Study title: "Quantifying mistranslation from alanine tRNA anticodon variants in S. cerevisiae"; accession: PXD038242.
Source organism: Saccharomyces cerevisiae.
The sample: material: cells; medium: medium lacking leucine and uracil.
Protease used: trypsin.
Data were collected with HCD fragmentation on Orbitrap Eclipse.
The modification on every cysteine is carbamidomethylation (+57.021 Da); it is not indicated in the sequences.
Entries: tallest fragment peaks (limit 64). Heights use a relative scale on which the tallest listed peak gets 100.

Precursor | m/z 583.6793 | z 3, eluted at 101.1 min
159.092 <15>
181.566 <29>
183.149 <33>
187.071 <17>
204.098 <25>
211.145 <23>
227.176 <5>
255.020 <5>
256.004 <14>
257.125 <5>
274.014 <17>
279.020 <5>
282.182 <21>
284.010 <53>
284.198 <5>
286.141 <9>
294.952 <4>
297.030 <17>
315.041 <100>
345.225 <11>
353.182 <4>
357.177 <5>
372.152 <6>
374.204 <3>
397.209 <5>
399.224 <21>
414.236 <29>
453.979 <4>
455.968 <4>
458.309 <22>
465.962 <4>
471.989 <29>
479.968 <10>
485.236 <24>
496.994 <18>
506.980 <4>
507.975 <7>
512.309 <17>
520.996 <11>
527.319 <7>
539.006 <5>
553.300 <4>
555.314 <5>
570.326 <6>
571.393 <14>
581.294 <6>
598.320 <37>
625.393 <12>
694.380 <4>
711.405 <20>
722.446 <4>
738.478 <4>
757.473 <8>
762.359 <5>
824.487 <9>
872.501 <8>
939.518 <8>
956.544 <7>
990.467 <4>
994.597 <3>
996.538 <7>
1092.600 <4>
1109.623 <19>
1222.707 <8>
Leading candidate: LDQQIIIDK(+42.01)LIPIAN
Match confidence: near certain, 99%
PTMs: acetylation on K9
Chemical formula: C80H137N19O24
Precursor error: +4.4 ppm
Share of listed intensity explained: 35%
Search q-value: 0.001
Source protein: 3-isopropylmalate dehydratase (LEU1, P07264)
Protein positions: 669-683
Protein's organism: Saccharomyces cerevisiae
Neutral mass: 1748.016 Da
Stretches of unproven order: L1-Q3, P12-I13, A14-N15
Fragment assignments:
y(2)-NH3 187.071
y(2) 204.098
internal-PIA 282.182
b(3) 357.177
internal-DQQ 372.152
y(4)-NH3 397.209
internal-IDK(+42.01) 399.224
y(4) 414.236
b(4) 485.236
internal-IIDK(+42.01) 512.309
y(5) 527.319
b(9)++ 555.314
a(5) 570.326
b(5)-NH3 581.294
b(5) 598.320
b(6)-NH3 694.380
b(6) 711.405
b(7) 824.487
b(8) 939.518
b(9)-NH3 1092.600
b(9) 1109.623
b(10) 1222.707